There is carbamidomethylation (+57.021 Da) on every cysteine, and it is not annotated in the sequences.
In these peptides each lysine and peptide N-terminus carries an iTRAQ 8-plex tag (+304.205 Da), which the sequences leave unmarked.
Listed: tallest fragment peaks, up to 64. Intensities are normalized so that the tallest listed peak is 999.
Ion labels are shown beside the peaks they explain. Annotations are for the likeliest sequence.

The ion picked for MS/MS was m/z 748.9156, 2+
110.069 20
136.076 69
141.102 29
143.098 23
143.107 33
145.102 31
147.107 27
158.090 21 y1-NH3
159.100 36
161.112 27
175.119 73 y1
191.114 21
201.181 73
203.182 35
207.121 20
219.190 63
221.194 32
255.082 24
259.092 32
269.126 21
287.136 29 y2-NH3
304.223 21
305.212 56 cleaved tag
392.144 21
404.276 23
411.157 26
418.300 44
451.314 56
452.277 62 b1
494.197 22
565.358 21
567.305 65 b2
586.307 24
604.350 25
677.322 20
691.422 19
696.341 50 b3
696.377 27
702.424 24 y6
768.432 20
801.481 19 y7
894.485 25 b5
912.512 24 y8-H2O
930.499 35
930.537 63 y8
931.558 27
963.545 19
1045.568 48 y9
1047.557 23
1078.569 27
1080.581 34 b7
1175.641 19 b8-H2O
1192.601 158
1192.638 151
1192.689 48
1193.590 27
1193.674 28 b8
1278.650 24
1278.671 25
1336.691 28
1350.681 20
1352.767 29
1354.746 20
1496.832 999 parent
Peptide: FDEVVSVIER (prob. 99%)
Formula: C60[13C]7H109N16[15N]O21
Mass error: -1.5 ppm
Share of listed intensity explained: 50%
Backbone bonds with an ion: 8 of 9
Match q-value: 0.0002
Measured neutral mass: 1495.817 Da

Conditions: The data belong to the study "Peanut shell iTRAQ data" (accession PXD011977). Sample: Arachis hypogaea. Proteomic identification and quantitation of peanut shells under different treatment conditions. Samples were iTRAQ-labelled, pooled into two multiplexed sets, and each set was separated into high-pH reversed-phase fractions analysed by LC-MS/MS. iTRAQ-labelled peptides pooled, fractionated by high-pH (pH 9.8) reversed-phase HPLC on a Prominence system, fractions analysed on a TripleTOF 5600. Recorded for this sample: run type: fraction series; material: shell; extract: high-pH reversed-phase peptide fraction; itraq channels: mixed treatment conditions. Enzymatic digestion was performed using trypsin. Acquisition instrument: TripleTOF 5600.